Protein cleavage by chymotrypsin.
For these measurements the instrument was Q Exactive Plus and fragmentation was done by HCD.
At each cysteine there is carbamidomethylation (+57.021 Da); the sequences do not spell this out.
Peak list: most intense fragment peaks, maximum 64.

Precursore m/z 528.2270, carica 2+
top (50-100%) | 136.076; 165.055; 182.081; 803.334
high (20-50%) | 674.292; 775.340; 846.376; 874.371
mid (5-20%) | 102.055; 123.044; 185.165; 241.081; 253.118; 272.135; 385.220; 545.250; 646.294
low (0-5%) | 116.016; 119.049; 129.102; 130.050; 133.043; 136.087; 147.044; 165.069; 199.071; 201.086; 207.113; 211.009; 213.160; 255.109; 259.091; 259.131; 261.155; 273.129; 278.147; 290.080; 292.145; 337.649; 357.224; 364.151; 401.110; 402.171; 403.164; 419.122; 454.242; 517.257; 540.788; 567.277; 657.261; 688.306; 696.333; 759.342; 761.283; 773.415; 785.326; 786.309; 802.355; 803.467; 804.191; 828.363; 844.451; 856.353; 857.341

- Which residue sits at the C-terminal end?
  Residue: tyrosine (Y).

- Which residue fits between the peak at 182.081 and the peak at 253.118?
  A difference of 71.037 is observed; it matches alanine (A), residue mass 71.037.

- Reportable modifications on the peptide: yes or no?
  No.

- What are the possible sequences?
  DRICEEAY [99%]

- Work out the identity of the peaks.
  [(182.081, "y(1) +Y"), (253.118, "y(2) +A"), (272.135, "b(2) +DR"), (385.220, "b(3) +I"), (545.250, "b(4) +C"), (273.129, "b(4)++"), (674.292, "b(5) +E"), (337.649, "b(5)++"), (803.334, "b(6) +E"), (402.171, "b(6)++"), (874.371, "b(7) +A"), (364.151, "y(3)-H2O"), (255.109, "b(2)-NH3"), (657.261, "b(5)-NH3"), (785.326, "b(6)-H2O"), (786.309, "b(6)-NH3"), (857.341, "b(7)-NH3"), (357.224, "a(3)"), (517.257, "a(4)"), (646.294, "a(5)"), (775.340, "a(6)"), (846.376, "a(7)"), (201.086, "int(EA)"), (241.081, "int(EE-H2O)"), (259.091, "int(EE)"), (290.080, "int(CE)"), (401.110, "int(CEE-H2O)"), (403.164, "int(ICE)"), (419.122, "int(CEE)"), (102.055, "imm(E)"), (133.043, "imm(C(cam))"), (136.076, "imm(Y)")]

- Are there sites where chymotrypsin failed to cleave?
  Zero missed sites.

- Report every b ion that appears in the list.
  b2, b3, b4, b5, b6 and b7.

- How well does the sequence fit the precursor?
  Referenced to the computed m/z of 528.2268, the error is +0.5 ppm.